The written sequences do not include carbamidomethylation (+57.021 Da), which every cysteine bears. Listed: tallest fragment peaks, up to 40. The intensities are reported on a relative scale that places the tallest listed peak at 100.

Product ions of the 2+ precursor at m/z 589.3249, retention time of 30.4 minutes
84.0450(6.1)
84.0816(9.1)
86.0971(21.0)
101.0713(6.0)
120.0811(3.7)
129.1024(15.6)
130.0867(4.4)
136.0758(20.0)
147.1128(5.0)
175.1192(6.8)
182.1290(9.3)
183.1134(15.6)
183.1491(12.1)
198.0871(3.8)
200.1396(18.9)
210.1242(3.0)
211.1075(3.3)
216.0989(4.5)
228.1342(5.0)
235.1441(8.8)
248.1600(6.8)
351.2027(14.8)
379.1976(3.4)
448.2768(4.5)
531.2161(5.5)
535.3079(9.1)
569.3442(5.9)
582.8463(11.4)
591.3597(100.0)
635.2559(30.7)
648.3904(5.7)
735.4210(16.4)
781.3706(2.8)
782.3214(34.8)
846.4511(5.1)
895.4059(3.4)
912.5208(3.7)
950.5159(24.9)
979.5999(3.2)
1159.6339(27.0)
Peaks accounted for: 147.1128 = y1, 248.1600 = y2, 448.2768 = y4, 535.3079 = y5, 648.3904 = y6, 735.4210 = y7, 950.5159 = y9, 228.1342 = b2, 129.1024 = y1-H2O, 130.0867 = y1-NH3, 846.4511 = y8-NH3, 210.1242 = b2-H2O, 211.1075 = b2-NH3, 101.0713 = a1, 200.1396 = a2, 84.0450 = imm(Q-NH3), 84.0816 = imm(K-NH3), 86.0971 = imm(L/I)
Candidates, best first: {"QVSQSLSSLTK": 0.99}
Formula: C49H88N14O19; Calculated mass: 1176.6350 Da; Intensity explained: 34%; Protein match: F-actin-capping protein subunit alpha (CAP01, Q5A893); Residues: 23-33; Order taken from the database: Q1-V2, S3-Q4, S8-L9

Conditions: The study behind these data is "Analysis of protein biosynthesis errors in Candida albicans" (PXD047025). Source species: Candida albicans. Digestion: trypsin. The instrument used was Q Exactive.